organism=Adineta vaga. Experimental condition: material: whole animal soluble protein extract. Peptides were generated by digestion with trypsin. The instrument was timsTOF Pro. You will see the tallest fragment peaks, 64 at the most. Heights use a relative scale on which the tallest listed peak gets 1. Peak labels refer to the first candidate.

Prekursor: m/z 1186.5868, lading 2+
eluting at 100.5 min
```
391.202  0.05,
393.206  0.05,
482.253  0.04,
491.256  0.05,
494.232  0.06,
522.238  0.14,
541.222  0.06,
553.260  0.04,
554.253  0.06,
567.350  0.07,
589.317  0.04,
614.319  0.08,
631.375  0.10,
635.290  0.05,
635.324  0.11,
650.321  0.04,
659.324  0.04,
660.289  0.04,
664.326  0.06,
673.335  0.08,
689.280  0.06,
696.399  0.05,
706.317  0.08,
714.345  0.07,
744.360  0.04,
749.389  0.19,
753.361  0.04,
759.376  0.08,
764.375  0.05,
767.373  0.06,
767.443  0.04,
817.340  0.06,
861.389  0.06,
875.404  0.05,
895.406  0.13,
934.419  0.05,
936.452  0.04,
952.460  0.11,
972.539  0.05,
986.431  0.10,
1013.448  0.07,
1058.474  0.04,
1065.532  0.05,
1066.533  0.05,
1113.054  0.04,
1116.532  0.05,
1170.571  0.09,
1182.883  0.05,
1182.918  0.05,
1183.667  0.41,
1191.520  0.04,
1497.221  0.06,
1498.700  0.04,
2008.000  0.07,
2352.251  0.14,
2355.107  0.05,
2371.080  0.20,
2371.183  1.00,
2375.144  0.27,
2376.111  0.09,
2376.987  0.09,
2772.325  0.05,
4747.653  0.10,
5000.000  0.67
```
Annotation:
  631.375 y5
  1183.667 y11
  391.202 b3
  522.238 b4
  635.324 b5
  895.406 b7
  1058.474 b8
Sequences that fit:
- NLYMIMEYMPGGDLITLLER 90%
PTMs: none; Elemental formula: C106H170N24O31S3; Intensity explained: 15%; Cleavages seen: 7 of 19; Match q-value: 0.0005; Neutral mass: 2371.159 Da; Order not shown by the fragments: N1-Y3, M6-E7, P10-I15, T16-R20